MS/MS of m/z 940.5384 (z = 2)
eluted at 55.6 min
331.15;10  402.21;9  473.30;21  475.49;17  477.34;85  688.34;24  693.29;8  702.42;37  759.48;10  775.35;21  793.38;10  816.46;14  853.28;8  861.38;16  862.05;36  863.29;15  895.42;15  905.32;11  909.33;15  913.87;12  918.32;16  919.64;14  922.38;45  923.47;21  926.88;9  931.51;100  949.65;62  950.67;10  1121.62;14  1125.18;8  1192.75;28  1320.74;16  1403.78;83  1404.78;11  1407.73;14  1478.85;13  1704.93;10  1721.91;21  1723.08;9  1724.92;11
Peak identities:
- y2 +TK(tmt), 477.34
- y4 +K(tmt)D, 949.65
- y6 +GD, 1121.62
- y7 +A, 1192.75
- y9 +GA, 1320.74
- y10 +S, 1407.73
- y11 +A, 1478.85
- y12^2 +A, 775.35
- b1 +(tmt)-T, 331.15
- b2 +A, 402.21
- b3 +A, 473.30
- b6 +SGA, 688.34
- b7 +A, 759.48
- b8 +G, 816.46
- b11 +DK(tmt)D, 1403.78
- b11^2, 702.42
- b11-H2O^2, 693.29
- y4+i, 950.67
- b11+i, 1404.78
ID: (tmt)-TAASGAAGDK(tmt)DTK(tmt)
Assignment confidence: secure
Lower-ranked matches: none close
Modified residues: a TMT 6/10/11-plex tag on the N-terminus, a TMT 6/10/11-plex tag on K10 and a TMT 6/10/11-plex tag on K13; Molecular formula: C71[13C]12H141N18[15N]3O27; Mass error: +0.2 ppm; Explained intensity: 54%; Source protein: Cytoskeleton-associated protein 5 (CKAP5, Q14008); Taxon: Homo sapiens; Residues whose order the peaks leave open: G5-A6, K10-D11, T12-K13

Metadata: The sample was sourced from Homo sapiens. The protease here was trypsin. MS/MS on Orbitrap Fusion, fragmentation by CID. Fragment tolerance: 0.5 m/z.